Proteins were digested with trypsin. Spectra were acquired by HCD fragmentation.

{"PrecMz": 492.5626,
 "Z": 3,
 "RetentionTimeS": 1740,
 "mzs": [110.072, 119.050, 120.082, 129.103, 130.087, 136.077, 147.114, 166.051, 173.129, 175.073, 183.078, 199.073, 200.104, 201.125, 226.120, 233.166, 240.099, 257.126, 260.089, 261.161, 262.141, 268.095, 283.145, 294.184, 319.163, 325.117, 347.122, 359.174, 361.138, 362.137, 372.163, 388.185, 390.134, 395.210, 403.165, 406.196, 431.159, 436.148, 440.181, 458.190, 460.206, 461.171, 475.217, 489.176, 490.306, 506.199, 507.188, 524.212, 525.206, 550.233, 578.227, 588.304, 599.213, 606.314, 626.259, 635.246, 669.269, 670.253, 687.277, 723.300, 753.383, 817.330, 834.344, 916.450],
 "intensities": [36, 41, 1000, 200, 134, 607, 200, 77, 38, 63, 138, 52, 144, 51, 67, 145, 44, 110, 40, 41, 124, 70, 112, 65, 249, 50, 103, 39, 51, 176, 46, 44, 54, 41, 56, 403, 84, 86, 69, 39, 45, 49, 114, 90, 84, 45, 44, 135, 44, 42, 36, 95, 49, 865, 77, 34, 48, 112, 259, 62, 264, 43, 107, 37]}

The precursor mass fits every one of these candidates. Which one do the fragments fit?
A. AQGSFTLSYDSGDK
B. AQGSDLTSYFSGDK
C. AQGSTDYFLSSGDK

Candidate C, AQGSTDYFLSSGDK. Compare the matched b and y ions: 6 for A, 6 for B and 10 for C.

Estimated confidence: firm
Labelled peaks:
147.11 y1+
262.14 y2+
319.16 y3+
406.20 y4+
606.31 y6+
753.38 y7+
916.45 y8+
200.10 b2+
257.13 b3+
723.30 b7+
129.10 y1-H2O+
130.09 y1-NH3+
388.19 y4-H2O+
475.22 y5-H2O+
588.30 y6-H2O+
183.08 b2-NH3+
240.10 b3-NH3+
173.13 int(LS-CO)
175.07 int(SS)
201.13 int(LS)
233.17 int(FL-CO)
260.09 int(SGD)
261.16 int(FL)
347.12 int(SSGD)
361.14 int(GSTD)
120.08 Imm-F
136.08 Imm-Y